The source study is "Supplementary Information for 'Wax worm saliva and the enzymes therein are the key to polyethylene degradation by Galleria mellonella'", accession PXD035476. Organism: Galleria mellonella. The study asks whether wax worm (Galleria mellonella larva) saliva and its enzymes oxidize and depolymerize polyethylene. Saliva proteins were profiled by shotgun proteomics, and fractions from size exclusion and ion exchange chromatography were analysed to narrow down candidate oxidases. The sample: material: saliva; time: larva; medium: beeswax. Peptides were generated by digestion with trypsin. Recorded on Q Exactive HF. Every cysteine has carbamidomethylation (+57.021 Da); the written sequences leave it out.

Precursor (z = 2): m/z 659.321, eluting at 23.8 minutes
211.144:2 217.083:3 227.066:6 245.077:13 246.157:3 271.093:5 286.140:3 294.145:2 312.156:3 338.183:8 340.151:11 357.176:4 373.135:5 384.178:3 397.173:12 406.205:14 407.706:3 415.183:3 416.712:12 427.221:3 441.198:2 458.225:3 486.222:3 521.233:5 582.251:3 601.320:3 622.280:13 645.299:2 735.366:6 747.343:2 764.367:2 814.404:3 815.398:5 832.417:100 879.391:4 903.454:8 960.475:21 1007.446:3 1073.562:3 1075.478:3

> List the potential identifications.
EDLGAPLTDSSGR (confidence 99%)

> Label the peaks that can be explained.
int. PL at 211.144 | a2 at 217.083 | b2-H2O at 227.066 | b2 at 245.077 | int. DLG at 286.140 | b3-H2O at 340.151 | int. DLGA at 357.176 | b4-H2O at 397.173 | y4 at 406.205 | y8-H2O 2+ at 407.706 | b4 at 415.183 | y8 2+ at 416.712 | int. PLTD at 427.221 | a5 at 458.225 | b5 at 486.222 | y5 at 521.233 | y6 at 622.280 | y7 at 735.366 | y8-H2O at 814.404 | y8-NH3 at 815.398 | y8 at 832.417 | y9 at 903.454 | y10 at 960.475 | y11 at 1073.562

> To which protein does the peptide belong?
Spermine oxidase-like isoform X1 (LOC113512265, A0ABM3MA58), residues 445 to 457; number of other genes with the same peptide: 2.

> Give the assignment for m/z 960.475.
The signal at m/z 960.475 corresponds to y10, namely the last 10 residues (GAPLTDSSGR), charge 1+.

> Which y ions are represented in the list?
y4, y5, y6, y7, y8, y9, y10 and y11.

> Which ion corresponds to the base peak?
m/z 832.417 is identified as y8, representing the last 8 residues (PLTDSSGR), charge 1+.